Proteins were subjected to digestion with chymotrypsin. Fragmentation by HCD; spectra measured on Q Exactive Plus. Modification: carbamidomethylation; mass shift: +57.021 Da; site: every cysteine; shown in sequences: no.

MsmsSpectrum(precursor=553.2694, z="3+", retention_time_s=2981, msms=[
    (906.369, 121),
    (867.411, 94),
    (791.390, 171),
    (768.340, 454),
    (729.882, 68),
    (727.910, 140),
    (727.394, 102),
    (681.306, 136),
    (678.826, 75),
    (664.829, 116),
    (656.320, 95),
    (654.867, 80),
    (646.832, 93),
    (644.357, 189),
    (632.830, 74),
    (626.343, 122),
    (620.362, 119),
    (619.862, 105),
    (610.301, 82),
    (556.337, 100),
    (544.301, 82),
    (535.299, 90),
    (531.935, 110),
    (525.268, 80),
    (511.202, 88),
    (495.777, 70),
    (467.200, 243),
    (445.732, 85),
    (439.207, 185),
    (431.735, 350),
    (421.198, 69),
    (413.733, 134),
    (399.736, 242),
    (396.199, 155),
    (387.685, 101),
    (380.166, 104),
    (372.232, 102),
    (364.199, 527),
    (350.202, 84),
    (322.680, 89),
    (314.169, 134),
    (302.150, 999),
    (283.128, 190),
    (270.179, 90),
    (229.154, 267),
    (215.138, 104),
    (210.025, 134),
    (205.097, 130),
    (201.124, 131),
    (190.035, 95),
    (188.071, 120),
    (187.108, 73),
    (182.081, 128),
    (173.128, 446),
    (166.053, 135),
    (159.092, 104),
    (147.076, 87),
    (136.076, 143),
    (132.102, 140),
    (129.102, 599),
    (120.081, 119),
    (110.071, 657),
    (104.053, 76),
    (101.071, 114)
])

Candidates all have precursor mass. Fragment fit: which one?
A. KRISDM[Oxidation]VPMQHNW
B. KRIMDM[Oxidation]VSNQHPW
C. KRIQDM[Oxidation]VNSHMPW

KRIMDM[Oxidation]VSNQHPW, labeled B. Ion matches (b and y): 1 for A, 13 for B and 3 for C.

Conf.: confident
Matched peaks:
302.150: y2
110.071: imm. H
768.340: y6
467.200: int(SNQH)
644.357: b5
439.207: y3
791.390: b6
396.199: b6 2+
681.306: y5
314.169: b5-NH3 2+
205.097: y1
626.343: b5-H2O
101.071: imm. Q
531.935: precursor-CH4SO 3+
159.092: imm. W
380.166: int(NQH)
727.394: b6-CH4SO
387.685: b6-NH3 2+
867.411: y7
322.680: b5 2+
445.732: b7 2+
610.301: b10 2+
104.053: imm. M
678.826: b11 2+
421.198: y3-H2O